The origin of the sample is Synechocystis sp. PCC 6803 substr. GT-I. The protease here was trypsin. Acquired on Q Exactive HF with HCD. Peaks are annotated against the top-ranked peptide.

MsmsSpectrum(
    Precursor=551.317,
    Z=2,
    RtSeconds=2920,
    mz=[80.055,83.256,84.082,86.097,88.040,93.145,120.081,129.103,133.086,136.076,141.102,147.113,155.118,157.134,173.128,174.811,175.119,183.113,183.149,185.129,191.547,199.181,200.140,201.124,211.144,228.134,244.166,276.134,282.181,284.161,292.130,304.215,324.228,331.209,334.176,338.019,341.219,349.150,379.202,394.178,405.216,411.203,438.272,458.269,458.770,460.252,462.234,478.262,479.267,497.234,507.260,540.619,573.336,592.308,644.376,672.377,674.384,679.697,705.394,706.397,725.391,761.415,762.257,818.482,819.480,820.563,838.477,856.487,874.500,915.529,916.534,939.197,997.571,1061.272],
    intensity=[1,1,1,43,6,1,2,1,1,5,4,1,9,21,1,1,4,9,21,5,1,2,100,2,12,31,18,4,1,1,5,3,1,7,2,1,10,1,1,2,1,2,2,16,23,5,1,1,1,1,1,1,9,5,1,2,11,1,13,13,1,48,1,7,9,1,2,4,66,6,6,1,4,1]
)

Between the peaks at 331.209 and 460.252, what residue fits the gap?
Taking the difference yields 129.043, in agreement with glutamate (E), residue mass 129.043.

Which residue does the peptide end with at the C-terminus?
Arginine, R.

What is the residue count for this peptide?
It contains 10 residues.

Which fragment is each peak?
175.12,y1 +R
331.21,y3 +GV
460.25,y4 +E
573.34,y5 +L
674.38,y6 +T
761.42,y7 +S
874.50,y8 +L
228.13,b2 +NI
341.22,b3 +L
856.49,y8-H2O
200.14,a2
173.13,LS-CO internal
183.11,LS-H2O internal
201.12,LS internal
86.10,imm(L/I)

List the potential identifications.
NILSTLEGVR
Confidence: 0.99
Likely co-fragmented peptide: ALPLLNYAPK, 2+, precursor 550.33. Ions: y1 147.11, b2 185.13, y2 244.17, b3 282.18, y5 592.31, y6 705.39, y7 818.48, y8 915.53